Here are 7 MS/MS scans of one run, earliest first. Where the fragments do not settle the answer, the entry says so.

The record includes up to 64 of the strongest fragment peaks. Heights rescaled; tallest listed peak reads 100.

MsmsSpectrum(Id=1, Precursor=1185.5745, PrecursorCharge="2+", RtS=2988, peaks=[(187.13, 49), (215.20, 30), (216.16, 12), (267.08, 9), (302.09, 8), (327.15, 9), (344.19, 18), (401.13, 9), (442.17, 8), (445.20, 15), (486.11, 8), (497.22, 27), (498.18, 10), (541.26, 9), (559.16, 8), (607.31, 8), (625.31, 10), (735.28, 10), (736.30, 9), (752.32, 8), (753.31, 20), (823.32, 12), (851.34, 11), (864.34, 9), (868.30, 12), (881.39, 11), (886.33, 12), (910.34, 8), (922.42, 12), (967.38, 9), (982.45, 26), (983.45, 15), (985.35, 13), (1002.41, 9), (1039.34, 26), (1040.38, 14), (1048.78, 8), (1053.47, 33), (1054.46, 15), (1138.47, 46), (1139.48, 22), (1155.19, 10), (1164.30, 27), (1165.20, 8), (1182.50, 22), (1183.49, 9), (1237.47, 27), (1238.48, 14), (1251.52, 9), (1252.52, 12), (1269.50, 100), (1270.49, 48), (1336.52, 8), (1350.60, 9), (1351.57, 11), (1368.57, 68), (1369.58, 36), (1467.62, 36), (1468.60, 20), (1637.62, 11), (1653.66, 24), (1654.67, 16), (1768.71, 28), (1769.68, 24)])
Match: TIETR(+0.98)DGEVVSEATQQQHEVL
Confidence in the match: confident, 99%
Lower-ranked matches: n/a
Precursor error: -0.1 ppm
Cleavages seen: 15 of 20
Protein's organism: Homo sapiens
Peak assignments: 187.13 a2+, 215.20 b2+, 344.19 b3+, 445.20 b4+, 497.22 y4+, 498.18 y4+ isotope, 607.31 y5-H2O+, 625.31 y5+, 735.28 y6-H2O+, 753.31 y6+, 864.34 y7-NH3+, 881.39 y7+, 886.33 b8-NH3+, 982.45 y8+, 983.45 y8+ isotope, 985.35 b9-NH3+, 1002.41 b9+, 1053.47 y9+, 1054.46 y9+ isotope, 1182.50 y10+, 1183.49 y10+ isotope, 1251.52 y11-H2O+, 1252.52 y11-NH3+, 1269.50 y11+, 1270.49 y11+ isotope, 1350.60 y12-H2O+, 1351.57 y12-NH3+, 1368.57 y12+, 1369.58 y12+ isotope, 1467.62 y13+, 1468.60 y13+ isotope, 1653.66 y15+, 1654.67 y15+ isotope, 1768.71 y16+, 1769.68 y16+ isotope

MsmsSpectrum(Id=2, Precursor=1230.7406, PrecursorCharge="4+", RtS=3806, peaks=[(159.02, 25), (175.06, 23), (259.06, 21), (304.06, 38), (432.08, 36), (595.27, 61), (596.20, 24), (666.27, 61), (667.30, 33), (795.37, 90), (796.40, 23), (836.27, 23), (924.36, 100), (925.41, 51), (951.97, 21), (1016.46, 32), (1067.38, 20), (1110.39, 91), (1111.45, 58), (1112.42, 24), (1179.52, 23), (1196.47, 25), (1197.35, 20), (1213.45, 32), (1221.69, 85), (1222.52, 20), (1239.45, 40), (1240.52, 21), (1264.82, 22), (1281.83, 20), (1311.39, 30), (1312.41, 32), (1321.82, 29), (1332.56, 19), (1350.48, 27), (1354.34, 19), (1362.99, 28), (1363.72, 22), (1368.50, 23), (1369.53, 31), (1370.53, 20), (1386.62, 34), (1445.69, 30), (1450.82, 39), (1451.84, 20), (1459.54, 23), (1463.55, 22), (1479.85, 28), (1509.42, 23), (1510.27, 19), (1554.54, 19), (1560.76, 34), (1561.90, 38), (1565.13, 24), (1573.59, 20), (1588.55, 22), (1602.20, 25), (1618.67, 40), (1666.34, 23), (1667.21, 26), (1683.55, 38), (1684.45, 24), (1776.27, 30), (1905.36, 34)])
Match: KEVHEEWEEDFEEGQ(+0.98)EYYEREEGYDEGEEEWEEAYQER picked at isotope +1
Confidence in the match: probable, 90%
Lower-ranked matches: n/a
Cleavages seen: 26 of 37
Protein's organism: Homo sapiens
Peak assignments: 159.02 W immonium, 175.06 y1+, 304.06 y2+, 432.08 y3+, 595.27 y4+, 596.20 y4+ isotope, 666.27 y5+, 667.30 y5+ isotope, 795.37 y6+, 796.40 y6+ isotope, 924.36 y7+, 925.41 y7+ isotope, 951.97 b15++, 1016.46 b16++, 1067.38 b8+, 1110.39 y8+, 1111.45 y8+ isotope, 1179.52 b18++ or b9-NH3+, 1196.47 b9+, 1197.35 b9+ isotope, 1239.45 y9+, 1240.52 y9+ isotope, 1281.83 y20++, 1311.39 b10+, 1321.82 b20++ or y31-H2O+++, 1332.56 b31+++, 1350.48 y10-H2O+, 1362.99 y21++, 1368.50 y10+, 1386.62 b21++, 1450.82 b22++, 1479.85 b23++, 1509.42 y23++, 1554.54 y12+, 1560.76 b24++, 1573.59 y24++, 1602.20 y25++, 1618.67 b25++, 1666.34 y26++, 1683.55 y13+, 1684.45 y13+ isotope, 1776.27 b28++, 1905.36 b30++

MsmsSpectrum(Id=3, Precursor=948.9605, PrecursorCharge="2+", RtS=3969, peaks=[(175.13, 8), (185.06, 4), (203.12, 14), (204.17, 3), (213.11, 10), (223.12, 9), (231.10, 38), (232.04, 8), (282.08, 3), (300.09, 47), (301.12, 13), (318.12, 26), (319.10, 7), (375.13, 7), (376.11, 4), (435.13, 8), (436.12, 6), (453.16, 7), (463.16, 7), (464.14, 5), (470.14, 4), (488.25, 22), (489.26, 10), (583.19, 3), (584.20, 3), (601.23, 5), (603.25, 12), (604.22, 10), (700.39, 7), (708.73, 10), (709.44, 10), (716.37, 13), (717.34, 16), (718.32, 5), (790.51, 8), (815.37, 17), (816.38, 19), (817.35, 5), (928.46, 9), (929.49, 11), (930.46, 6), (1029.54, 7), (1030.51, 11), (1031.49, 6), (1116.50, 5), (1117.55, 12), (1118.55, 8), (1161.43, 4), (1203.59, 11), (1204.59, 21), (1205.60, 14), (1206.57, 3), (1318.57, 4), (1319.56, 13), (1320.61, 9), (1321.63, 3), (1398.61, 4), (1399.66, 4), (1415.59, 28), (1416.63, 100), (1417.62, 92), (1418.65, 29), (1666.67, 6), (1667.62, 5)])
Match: no peptide assigned

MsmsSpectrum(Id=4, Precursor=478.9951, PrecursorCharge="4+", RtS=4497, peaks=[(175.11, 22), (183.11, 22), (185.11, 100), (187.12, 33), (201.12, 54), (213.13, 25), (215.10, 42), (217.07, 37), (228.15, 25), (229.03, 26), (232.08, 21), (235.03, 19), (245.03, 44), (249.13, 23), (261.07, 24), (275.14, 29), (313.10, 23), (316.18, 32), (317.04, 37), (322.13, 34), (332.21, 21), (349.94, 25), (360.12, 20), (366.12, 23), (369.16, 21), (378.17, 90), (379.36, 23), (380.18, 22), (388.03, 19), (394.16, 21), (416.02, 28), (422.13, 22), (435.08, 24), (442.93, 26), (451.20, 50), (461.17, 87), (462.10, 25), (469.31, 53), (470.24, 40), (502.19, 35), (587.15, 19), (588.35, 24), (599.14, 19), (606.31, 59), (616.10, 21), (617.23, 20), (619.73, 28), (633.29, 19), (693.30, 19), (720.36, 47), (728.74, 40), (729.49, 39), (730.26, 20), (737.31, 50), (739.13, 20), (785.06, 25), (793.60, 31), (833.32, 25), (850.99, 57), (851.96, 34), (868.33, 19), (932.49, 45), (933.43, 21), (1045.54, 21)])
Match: LVDEAFKELMMEVCKK
Confidence in the match: confident, 99%
Lower-ranked matches: n/a
Precursor error: +0.3 ppm
Cleavages seen: 11 of 15
Protein's organism: Homo sapiens
Peak assignments: 185.11 a2+, 213.13 b2+, 275.14 y2+, 369.16 y6++, 378.17 y3+, 379.36 y3+ isotope, 606.31 y5+, 619.73 y10++, 693.30 y11++, 728.74 y12++, 737.31 y6+, 793.60 y13++, 850.99 y14++, 868.33 y7+, 932.49 b8+, 933.43 b8+ isotope, 1045.54 b9+

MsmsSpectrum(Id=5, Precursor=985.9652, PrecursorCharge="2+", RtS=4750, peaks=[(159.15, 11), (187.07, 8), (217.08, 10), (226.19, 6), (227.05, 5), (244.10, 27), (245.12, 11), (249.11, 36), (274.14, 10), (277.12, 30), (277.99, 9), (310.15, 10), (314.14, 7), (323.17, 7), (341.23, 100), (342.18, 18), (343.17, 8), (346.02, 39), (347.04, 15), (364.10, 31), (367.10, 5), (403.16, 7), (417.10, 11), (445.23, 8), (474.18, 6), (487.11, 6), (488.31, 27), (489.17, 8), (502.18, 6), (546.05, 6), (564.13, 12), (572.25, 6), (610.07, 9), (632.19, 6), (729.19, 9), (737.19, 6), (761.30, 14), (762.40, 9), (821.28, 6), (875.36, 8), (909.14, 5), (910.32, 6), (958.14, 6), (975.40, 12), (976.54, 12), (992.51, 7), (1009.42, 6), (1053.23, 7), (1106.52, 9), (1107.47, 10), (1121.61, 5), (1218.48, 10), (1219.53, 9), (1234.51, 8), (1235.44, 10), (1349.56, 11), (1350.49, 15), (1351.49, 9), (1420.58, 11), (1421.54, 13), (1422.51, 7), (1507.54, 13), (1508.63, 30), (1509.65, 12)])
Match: FESVSADQ(+0.98)MTLSWFPPK
Confidence in the match: possible, 45%
Lower-ranked matches: another sequence or form (possible, 55%)
Peak assignments: 159.15 W immonium, 226.19 y2-H2O+, 244.10 y2+, 249.11 a2+, 277.12 b2+, 323.17 y3-H2O+, 341.23 y3+, 346.02 b3-H2O+, 364.10 b3+, 445.23 b4-H2O+, 488.31 y4+, 489.17 y4+ isotope, 761.30 y6+, 975.40 y8+, 1106.52 y9+, 1218.48 y10-NH3+, 1219.53 y10-NH3+ isotope, 1235.44 y10+, 1350.49 y11+, 1351.49 y11+ isotope, 1421.54 y12+, 1422.51 y12+ isotope, 1508.63 y13+, 1509.65 y13+ isotope

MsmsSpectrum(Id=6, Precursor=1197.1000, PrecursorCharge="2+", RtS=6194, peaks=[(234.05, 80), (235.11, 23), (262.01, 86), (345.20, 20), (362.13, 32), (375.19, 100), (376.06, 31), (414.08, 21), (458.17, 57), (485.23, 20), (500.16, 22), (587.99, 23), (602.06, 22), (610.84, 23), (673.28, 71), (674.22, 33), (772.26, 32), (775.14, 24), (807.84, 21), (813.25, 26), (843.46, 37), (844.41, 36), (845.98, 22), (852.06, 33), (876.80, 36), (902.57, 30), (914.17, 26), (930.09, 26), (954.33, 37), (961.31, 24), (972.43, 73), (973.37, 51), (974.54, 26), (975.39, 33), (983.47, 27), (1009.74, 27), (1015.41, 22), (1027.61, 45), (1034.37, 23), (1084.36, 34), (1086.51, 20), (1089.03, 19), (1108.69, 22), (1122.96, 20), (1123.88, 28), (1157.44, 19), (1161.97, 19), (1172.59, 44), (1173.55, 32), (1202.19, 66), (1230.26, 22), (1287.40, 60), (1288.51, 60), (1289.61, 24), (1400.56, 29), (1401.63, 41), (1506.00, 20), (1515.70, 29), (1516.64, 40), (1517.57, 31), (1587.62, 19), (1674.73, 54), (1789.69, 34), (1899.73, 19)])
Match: NFLTQDSADLDSIEAVANEVLK picked at isotope +1
Confidence in the match: probable, 90%
Lower-ranked matches: n/a
Cleavages seen: 11 of 21
Protein's organism: Homo sapiens
Peak assignments: 234.05 a2+, 262.01 b2+, 375.19 b3+, 376.06 b3+ isotope, 458.17 b4-H2O+, 602.06 y5+, 673.28 y6+, 674.22 y6+ isotope, 772.26 y7+, 843.46 y8+, 972.43 y9+, 973.37 y9+ isotope, 975.39 b9-NH3+, 1009.74 y19++, 1172.59 y11+, 1173.55 y11+ isotope, 1287.40 y12+, 1288.51 y12+ isotope, 1400.56 y13+, 1515.70 y14+, 1899.73 y18-NH3+

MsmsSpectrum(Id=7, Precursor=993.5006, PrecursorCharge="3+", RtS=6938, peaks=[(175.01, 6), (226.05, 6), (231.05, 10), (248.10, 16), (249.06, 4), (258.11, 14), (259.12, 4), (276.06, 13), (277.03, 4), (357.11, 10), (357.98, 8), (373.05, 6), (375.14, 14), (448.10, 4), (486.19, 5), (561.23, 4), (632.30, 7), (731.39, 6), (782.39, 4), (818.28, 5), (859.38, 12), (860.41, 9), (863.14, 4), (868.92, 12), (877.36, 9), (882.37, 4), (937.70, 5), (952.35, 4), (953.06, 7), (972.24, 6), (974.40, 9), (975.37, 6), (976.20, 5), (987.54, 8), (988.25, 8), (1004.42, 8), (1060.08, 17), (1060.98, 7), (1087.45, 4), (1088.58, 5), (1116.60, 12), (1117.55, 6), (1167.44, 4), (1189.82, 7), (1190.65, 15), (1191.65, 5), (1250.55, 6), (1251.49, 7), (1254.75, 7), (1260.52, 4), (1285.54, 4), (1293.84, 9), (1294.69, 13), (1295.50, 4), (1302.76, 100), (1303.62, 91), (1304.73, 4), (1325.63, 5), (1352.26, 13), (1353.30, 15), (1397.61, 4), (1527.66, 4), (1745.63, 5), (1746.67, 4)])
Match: QFVPQFISQLQNEFYLDQVALSWR, carrying a sodium ion in place of a proton (+21.982 Da) at an undetermined site
Confidence in the match: probable, 90%
Lower-ranked matches: n/a
Protein's organism: Homo sapiens
Peak assignments: 175.01 y1+, 248.10 a2+, 258.11 b2-H2O+, 276.06 b2+, 357.11 b3-H2O+, 375.14 b3+, 448.10 y3+, 561.23 y4+, 632.30 y5+, 731.39 y6+, 782.39 b13-H2O++, 859.38 y7+, 952.35 y15++, 974.40 y8+, 975.37 y8+ isotope, 987.54 p-H2O+++, 1060.08 y17++, 1087.45 y9+, 1116.60 y18++, 1250.55 y10+, 1293.84 y21-H2O++, 1302.76 y21++, 1352.26 y22++, 1397.61 y11+

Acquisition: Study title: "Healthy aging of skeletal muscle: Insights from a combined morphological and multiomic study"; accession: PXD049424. The material is from Homo sapiens. The peptides result from digestion with trypsin. The spectra come from Orbitrap Fusion Lumos, and fragmentation was by HCD. Low-resolution MS/MS; allow 0.5 m/z on fragment masses.